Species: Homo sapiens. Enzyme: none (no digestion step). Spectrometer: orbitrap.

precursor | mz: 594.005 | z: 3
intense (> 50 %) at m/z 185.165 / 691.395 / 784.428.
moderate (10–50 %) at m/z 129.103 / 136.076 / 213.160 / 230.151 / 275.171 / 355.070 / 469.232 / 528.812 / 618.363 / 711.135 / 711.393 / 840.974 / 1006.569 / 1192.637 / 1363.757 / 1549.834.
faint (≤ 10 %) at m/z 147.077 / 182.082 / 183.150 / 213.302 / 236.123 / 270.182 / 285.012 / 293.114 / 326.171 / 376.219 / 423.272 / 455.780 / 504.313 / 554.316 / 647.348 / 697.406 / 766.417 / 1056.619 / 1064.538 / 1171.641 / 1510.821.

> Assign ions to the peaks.
147.08 = y1+, 275.17 = y2+, 376.22 = y3+, 504.31 = y4+, 1056.62 = y9+, 528.81 = y9++, 1171.64 = y10+, 691.40 = y12++, 1510.82 = y13+, 784.43 = y14++, 840.97 = y15++, 213.16 = b2+, 270.18 = b3+, 455.78 = y8-NH3++, 1363.76 = y12-H2O+, 1549.83 = y14-H2O+, 185.17 = a2+, 230.15 = internal-KT, 326.17 = internal-PID

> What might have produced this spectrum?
{"VIGEPIDERGPIKTKQ": "99%"}

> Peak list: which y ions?
y1, y2, y3, y4, y9, y10, y12, y13, y14 and y15.

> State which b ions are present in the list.
b2 and b3.

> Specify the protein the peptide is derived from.
ATP synthase F(1) complex subunit beta, mitochondrial (ATP5F1B, P06576), residues 147 to 162.